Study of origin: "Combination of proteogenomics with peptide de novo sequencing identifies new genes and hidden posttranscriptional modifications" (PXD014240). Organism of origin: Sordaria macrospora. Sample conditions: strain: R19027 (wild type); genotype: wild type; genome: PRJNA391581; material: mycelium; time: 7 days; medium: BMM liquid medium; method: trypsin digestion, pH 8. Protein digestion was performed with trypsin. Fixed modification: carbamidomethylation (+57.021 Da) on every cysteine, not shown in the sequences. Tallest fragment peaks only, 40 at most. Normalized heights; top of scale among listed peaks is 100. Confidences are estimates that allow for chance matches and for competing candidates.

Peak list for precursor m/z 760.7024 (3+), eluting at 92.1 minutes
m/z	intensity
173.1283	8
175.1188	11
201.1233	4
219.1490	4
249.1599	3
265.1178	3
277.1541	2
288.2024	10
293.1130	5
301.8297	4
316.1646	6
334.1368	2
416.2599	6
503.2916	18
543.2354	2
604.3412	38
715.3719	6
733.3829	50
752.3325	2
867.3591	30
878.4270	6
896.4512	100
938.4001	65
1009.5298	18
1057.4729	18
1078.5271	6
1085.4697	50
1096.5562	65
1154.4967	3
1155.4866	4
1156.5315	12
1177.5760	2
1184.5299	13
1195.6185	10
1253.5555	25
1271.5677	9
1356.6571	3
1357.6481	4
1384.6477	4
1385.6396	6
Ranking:
1. GFRDEFDAFVSLYETSQIR - very strong, 99%
Modifications: none; Chemical formula: C103H150N26O33; Monoisotopic mass: 2279.0859 Da; Cleavages seen: 13 of 18; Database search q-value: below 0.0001; Taxon: Sordaria macrospora; Precursor neutral mass: 2279.085 Da; Peptide ends: one end was not made by the enzyme
Interpreted peaks:
- 173.1283: int SL-CO
- 175.1188: y1
- 201.1233: int SL
- 249.1599: int LY-CO
- 265.1178: int YE-CO
- 277.1541: int LY
- 288.2024: y2
- 293.1130: int YE
- 334.1368: int FDA
- 416.2599: y3
- 503.2916: y4
- 543.2354: b9^2
- 604.3412: y5
- 715.3719: y6-H2O
- 733.3829: y6
- 752.3325: b6
- 867.3591: b7
- 878.4270: y7-H2O
- 896.4512: y7
- 938.4001: b8
- 1009.5298: y8
- 1057.4729: a9
- 1085.4697: b9
- 1096.5562: y9
- 1156.5315: a10
- 1184.5299: b10
- 1195.6185: y10
- 1253.5555: b11-H2O
- 1271.5677: b11
- 1356.6571: a12
- 1384.6477: b12
- 1385.6396: b12 13C